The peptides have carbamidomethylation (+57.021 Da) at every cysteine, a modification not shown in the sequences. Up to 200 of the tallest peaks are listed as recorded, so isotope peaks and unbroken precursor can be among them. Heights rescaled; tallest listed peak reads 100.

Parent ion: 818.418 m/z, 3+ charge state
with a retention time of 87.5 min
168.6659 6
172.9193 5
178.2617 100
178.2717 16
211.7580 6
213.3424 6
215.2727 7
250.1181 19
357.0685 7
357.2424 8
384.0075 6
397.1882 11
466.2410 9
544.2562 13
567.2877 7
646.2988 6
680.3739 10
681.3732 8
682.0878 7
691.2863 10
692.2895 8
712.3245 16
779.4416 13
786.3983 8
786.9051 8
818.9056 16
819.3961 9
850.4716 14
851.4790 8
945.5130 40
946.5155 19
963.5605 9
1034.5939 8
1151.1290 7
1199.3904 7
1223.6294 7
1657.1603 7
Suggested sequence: LDPGSGGQPAGPGAAGEALAVLTSFGR, probable
PTMs: none | Formula: C106H169N31O36 | Calculated monoisotopic mass: 2452.2347 Da | Explained intensity: 21% | Cleavages seen: 8 of 26 | Protein: Extended synaptotagmin 1 (ESYT1, A0A2I3N9G3) | Residues: 34-60
Fragment matches: 466.2410: y4; 567.2877: y5; 680.3739: y6; 779.4416: y7; 850.4716: y8; 963.5605: y9; 1034.5939: y10; 712.3245: b8; 681.3732: y6 iso1; 851.4790: y8 iso1

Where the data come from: Sample details: organism: Papio (baboon). The proteins were cleaved with trypsin. Tandem mass spectra were obtained on Orbitrap Fusion Lumos by means of HCD fragmentation.